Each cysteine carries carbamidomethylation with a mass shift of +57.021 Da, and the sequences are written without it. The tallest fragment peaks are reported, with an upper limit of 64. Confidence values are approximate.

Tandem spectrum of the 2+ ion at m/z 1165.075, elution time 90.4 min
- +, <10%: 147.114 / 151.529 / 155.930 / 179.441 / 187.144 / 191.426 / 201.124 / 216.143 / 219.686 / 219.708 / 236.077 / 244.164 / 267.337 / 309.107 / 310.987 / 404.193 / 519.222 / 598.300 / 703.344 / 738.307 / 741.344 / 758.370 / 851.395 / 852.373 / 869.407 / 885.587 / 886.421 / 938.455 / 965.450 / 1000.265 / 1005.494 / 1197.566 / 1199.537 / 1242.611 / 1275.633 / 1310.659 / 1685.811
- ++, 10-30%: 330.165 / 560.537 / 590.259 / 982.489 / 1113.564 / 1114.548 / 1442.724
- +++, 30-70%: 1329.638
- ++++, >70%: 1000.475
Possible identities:
#1 TLDLSNNQLSEIPAELADCPK via the M+1 peak 90%
Mods: only the fixed ones
Elemental formula: C98H162N26O37S
Calculated mass: 2327.1315 Da
Intensity explained: 74%
Bond coverage: 13 of 20
From protein: Leucine-rich repeat-containing protein 47 (LRRC47, Q8N1G4)
Residues: 206-226
Protein's organism: Homo sapiens
Observed mass: 2328.135 Da (M+1 peak)
Order taken from the database: T1-D3, L4-N7, P13-E15
Annotated peaks:
147.11: y1
244.16: y2
404.19: y3
519.22: y4
590.26: y5
703.34: y6
1000.48: y9
1113.56: y10
1242.61: y11
1329.64: y12
1442.72: y13
330.17: b3
758.37: b7
886.42: b8
741.34: b7-17
869.41: b8-17
982.49: b9-17
1197.57: b11-18
1310.66: b12-18
187.14: a2
201.12: internal LS

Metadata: organism=Homo sapiens. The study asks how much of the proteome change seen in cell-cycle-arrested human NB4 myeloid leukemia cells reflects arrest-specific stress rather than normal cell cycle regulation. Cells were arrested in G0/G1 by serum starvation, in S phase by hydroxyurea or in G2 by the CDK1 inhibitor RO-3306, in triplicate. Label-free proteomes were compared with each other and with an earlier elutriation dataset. Recorded for this sample: strain: NB4; material: cells; medium: RPMI-1640; method: label-free nanoLC-MS/MS, Q Exactive, Top10 HCD. Peptides were produced with trypsin as the protease. The data were collected using HCD fragmentation.